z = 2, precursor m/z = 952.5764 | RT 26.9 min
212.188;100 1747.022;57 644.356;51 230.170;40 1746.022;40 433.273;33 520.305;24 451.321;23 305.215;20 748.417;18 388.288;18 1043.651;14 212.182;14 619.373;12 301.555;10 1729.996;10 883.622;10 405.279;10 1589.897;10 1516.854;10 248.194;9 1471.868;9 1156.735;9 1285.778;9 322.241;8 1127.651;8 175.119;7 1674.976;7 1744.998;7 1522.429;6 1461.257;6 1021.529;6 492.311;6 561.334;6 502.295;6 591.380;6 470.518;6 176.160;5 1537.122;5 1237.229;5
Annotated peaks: 451.321 = y1 +K[TMTpro] | 883.622 = y2 +K[TMTpro] | 1043.651 = y3 +C[Carbamidomethyl] | 1156.735 = y4 +L | 1285.778 = y5 +E | 1471.868 = y7 +SV | 433.273 = b1 +[TMTpro]-Q | 520.305 = b2 +S | 619.373 = b3 +V | 748.417 = b4 +E | 1021.529 = b6 +LC[Carbamidomethyl] | 502.295 = b2-H2O | 405.279 = a1 | 492.311 = a2 | 591.380 = a3 | 305.215 = cleaved tag
Likeliest peptide: [TMTpro]-QSVELC[Carbamidomethyl]K[TMTpro]K[TMTpro]
Confidence: 99%
Next best: none
PTMs: a TMTpro tag on the N-terminus, carbamidomethylation on C6, a TMTpro tag on K7 and a TMTpro tag on K8
Calculated monoisotopic mass: 1903.1383 Da
Error: -0.0 ppm
Explained intensity: 32%
Bond coverage: 7 of 7
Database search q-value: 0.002
Protein match: Clathrin heavy chain 1 (Cltc, P11442)

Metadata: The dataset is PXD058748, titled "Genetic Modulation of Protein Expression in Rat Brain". Origin (species): Rattus norvegicus. Experimental condition: material: whole brain. The peptides come from proteins digested with trypsin. Mass spectrometer Orbitrap Fusion, fragmentation HCD.